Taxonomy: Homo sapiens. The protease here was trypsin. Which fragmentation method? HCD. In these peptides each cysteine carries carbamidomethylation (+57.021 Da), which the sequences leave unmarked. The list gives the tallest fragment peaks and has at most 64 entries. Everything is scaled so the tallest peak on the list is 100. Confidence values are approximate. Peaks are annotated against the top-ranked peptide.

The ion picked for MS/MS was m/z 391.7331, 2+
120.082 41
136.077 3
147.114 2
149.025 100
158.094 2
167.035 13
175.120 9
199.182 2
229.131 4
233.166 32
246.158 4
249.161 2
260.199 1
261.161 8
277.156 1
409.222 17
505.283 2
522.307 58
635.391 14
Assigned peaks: 175.120 is y1 +R | 246.158 is y2 +A | 409.222 is y3 +Y | 522.307 is y4 +L | 635.391 is y5 +L | 261.161 is b2 +FL | 158.094 is y1-17 | 229.131 is y2-17 | 505.283 is y4-17 | 233.166 is a2 | 249.161 is internal-LY-28 | 277.156 is internal-LY | 120.082 is F immonium | 136.077 is Y immonium
Best match: FLLYAR
Probability correct: 0.99
Modified residues: none; Molecular formula: C39H59N9O8; Calculated mass: 781.4487 Da; Explained intensity: 62%; Bonds covered: 5 of 5; Observed mass: 781.452 Da